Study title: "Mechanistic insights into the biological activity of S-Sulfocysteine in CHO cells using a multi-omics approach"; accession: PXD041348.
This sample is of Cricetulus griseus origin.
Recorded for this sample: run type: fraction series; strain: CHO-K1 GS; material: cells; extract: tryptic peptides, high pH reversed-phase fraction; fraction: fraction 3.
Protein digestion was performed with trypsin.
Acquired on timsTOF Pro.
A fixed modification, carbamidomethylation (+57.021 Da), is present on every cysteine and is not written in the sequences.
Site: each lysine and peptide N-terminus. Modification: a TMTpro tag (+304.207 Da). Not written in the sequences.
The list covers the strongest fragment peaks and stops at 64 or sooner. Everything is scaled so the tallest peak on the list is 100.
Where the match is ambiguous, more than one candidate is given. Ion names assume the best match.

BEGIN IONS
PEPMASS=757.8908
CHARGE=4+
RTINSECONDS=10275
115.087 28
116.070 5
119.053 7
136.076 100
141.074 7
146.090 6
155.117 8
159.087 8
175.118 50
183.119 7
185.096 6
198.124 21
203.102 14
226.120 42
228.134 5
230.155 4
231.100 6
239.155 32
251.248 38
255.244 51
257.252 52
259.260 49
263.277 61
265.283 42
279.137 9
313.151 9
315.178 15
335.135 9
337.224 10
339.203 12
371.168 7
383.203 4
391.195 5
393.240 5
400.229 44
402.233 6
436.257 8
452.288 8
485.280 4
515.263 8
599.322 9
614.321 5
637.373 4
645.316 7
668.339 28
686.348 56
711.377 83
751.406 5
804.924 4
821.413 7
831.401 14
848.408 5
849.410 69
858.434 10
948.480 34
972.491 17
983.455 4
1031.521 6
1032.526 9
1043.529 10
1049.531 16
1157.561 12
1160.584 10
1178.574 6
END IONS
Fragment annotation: 175.118 -> y1, 400.229 -> y3, 515.263 -> y4, 614.321 -> y5, 711.377 -> y6, 858.434 -> y7, 972.491 -> y8, 1043.529 -> y9, 1157.561 -> y10, 804.924 -> y14²⁺, 436.257 -> b1, 599.322 -> b2, 686.348 -> b3, 849.410 -> b4, 948.480 -> b5, 1049.531 -> b6, 1178.574 -> b7, 383.203 -> y3-NH3, 1032.526 -> y18-NH3²⁺, 668.339 -> b3-H2O, 831.401 -> b4-H2O, 1031.521 -> b6-H2O, 1160.584 -> b7-H2O, 821.413 -> a4, 198.124 -> int. PQ-CO, 226.120 -> int. PQ, 228.134 -> int. IN, 339.203 -> int. LPQ, 452.288 -> int. LPQL, 136.076 -> imm. Y
Plausible peptides:
* MYSYVTEELPQLINANFPVDPQR (0.99)
PTMs: only the fixed ones
Formula: C131[13C]7H211N31[15N]2O41S
Calculated monoisotopic mass: 3027.5336 Da
Cleavages seen: 17 of 22
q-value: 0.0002
Stretches of unproven order: E8-L9, P10-I13, P21-Q22